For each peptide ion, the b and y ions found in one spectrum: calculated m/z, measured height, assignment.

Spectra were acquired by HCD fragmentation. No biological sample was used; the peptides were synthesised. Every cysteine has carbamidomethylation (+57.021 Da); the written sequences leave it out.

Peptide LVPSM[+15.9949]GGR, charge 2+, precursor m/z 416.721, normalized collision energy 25
213.160	9	b2
310.645	100	y6^2
436.197	2	y4
523.229	4	y5
620.282	36	y6

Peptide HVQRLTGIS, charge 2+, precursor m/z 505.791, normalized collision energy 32
106.050	7	y1
110.071	80	imm H
219.134	3	y2
237.135	45	b2
261.151	5	b4^2
317.693	4	b5^2
368.217	11	b6^2
387.727	6	y7^2
396.727	56	b7^2
453.269	33	b8^2
521.294	5	b4
634.378	4	b5
646.388	6	y6
735.426	3	b6
774.447	100	y7
792.448	42	b7
873.515	78	y8
905.532	6	b8

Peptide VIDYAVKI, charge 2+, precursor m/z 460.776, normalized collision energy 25
132.102	3	y1
213.160	29	b2
260.197	22	y2
328.187	9	b3
359.265	7	y3
411.242	2	y7^2
430.302	8	y4
562.287	6	b5
593.366	14	y5
661.356	2	b6
708.393	100	y6
821.477	22	y7

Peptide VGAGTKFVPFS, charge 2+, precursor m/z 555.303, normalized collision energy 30
106.050	16	y1
157.097	32	b2
228.134	8	b3
253.118	16	y2
285.156	2	b4
350.171	91	y3
380.721	5	b8^2
386.203	3	b5
429.248	25	b9^2
449.239	3	y4
514.298	8	b6
661.367	44	b7
724.403	4	y6
760.435	100	b8
825.451	2	y7
857.488	2	b9
882.472	6	y8
953.509	5	y9
1004.556	6	b10
1010.531	13	y10

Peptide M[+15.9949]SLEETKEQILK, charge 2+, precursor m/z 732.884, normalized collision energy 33
147.113	73	y1
235.075	100	b2
260.197	79	y2
348.159	87	b3
373.281	17	y3
430.266	3	y7^2
477.201	26	b4
482.718	3	b8^2
494.787	4	y8^2
501.340	24	y4
546.747	19	b9^2
559.309	13	y9^2
603.290	7	b10^2
606.244	12	b5
615.851	43	y10^2
630.382	31	y5
659.367	22	y11^2
707.292	8	b6
758.477	27	y6
835.387	4	b7
859.525	57	y7
964.429	11	b8
988.567	66	y8
1092.488	25	b9
1117.610	81	y9
1205.572	19	b10
1230.694	29	y10
1317.726	15	y11

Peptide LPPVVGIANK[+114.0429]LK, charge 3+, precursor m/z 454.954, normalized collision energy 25
147.113	11	y1
211.144	31	b2
251.671	1	y3^2
260.197	24	y2
308.197	3	b3
308.692	7	y4^2
344.211	24	y5^2
400.753	5	y6^2
407.265	14	b4
429.264	3	y7^2
478.798	5	y8^2
502.335	20	y3
506.334	9	b5
528.332	1	y9^2
552.332	2	b10^2
563.355	94	b6
576.859	100	y10^2
616.378	65	y4
625.385	52	y11^2
676.439	34	b7
687.415	69	y5
747.476	5	b8
800.499	5	y6
857.520	18	y7
956.589	19	y8
1055.657	2	y9

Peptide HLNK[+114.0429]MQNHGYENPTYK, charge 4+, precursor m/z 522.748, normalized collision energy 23
147.113	8	y1
251.150	7	b2
254.642	71	y4^2
304.169	20	b4^2
310.176	9	y2
311.663	9	y5^2
365.193	3	b3
369.689	32	b5^2
373.182	4	b8^3
392.189	7	b9^3
411.224	12	y3
433.719	6	b6^2
446.544	13	b10^3
486.227	5	y8^2
489.558	34	b11^3
508.277	100	y4
527.572	71	b12^3
554.757	5	y9^2
559.270	9	b8^2
575.267	7	y13^3
607.331	6	b4
611.778	20	y10^2
613.281	7	y14^3
622.320	27	y5
650.976	8	y15^3
669.312	22	b10^2
675.807	78	y11^2
733.833	49	b11^2
741.328	28	y12^2
751.362	15	y6
790.855	68	b12^2

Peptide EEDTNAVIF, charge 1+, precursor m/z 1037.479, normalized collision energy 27
259.092	6	b2
374.119	12	b3
475.167	13	b4
589.210	10	b5
660.247	100	b6
759.316	60	b7
872.400	20	b8

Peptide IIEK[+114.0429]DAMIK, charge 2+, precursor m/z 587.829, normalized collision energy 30
147.113	16	y1
227.175	26	b2
260.197	9	y2
356.218	3	b3
391.237	5	y3
462.274	12	y4
474.745	8	y7^2
531.287	31	y8^2
577.301	14	y5
598.356	2	b4
713.383	2	b5
819.439	24	y6
915.460	8	b7
948.482	100	y7
1028.544	3	b8
1061.566	21	y8

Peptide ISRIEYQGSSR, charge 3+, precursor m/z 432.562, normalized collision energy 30
136.073	41	imm Y
175.095	2	y3^2
175.119	12	y1
201.123	3	b2
262.151	6	y2
300.179	4	b5^2
349.183	12	y3
357.224	8	b3
406.204	100	y4
470.309	3	b4
534.263	23	y5
548.281	9	y9^2
591.797	86	y10^2
599.351	54	b5
697.326	8	y6
762.414	25	b6
890.473	3	b7

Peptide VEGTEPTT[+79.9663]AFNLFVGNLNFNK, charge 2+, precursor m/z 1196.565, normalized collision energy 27
229.118	9	b2
261.156	12	y2
408.224	12	y3
516.230	36	b5
522.267	27	y4
635.351	15	y5
714.330	8	b7
749.394	7	y6
806.416	100	y7
905.484	50	y8
938.953	65	y16^2
966.382	11	b9
1052.552	57	y9
1165.636	22	y10
1279.679	33	y11
1340.577	12	b12
1426.748	36	y12